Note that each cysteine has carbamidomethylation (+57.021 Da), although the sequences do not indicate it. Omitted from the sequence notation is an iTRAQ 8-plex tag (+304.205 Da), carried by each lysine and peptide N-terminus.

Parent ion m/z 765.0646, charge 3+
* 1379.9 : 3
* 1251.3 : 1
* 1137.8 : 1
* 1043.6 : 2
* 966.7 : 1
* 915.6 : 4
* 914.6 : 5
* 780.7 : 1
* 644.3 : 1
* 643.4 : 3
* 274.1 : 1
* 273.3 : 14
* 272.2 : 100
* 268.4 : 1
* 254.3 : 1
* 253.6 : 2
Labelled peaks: 272.2 [y2]; 914.6 [y8]; 1043.6 [y9]; 780.7 [b4]; 966.7 [b6]; 1137.8 [b8]; 1379.9 [b10]; 915.6 [y8 M+1]
Interpretation: VQFTDAGNLEPETSLDPR (0.90)
Modified residues: only the fixed ones
Molecular formula: C92[13C]7H157N26[15N]O35
Mass error: +7.8 ppm
Intensity explained: 83%

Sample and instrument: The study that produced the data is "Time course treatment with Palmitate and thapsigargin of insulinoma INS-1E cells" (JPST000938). Species of origin: Rattus rattus. The peptides come from proteins digested with trypsin. The instrument was LTQ Orbitrap Velos, and the fragmentation method was CID. Low-resolution MS/MS; allow 0.5 m/z on fragment masses.